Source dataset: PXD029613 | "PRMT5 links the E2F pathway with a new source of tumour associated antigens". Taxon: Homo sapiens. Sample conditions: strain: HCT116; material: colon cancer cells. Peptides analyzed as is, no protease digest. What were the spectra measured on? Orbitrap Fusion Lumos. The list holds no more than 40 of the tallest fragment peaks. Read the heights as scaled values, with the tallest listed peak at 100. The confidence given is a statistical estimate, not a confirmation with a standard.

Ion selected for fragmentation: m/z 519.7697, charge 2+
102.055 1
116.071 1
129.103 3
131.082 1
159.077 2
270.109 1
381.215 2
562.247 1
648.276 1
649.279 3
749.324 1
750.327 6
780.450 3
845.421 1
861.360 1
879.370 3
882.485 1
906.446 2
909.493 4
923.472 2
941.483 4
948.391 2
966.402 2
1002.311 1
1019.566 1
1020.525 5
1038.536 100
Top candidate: EERRSPPAP
Certainty: good, 90%
Elemental formula: C43H71N15O15 | Matched intensity: 73% | Source protein: Fos-related antigen 2 (FOSL2, P15408) | Location: 196-204 | Neutral mass: 1037.525 Da
Assigned peaks: 102.055: a1 | 116.071: y1 | 381.215: y4 | 780.450: y7 | 906.446: b8-NH3 | 909.493: y8 | 923.472: b8 | 1038.536: precursor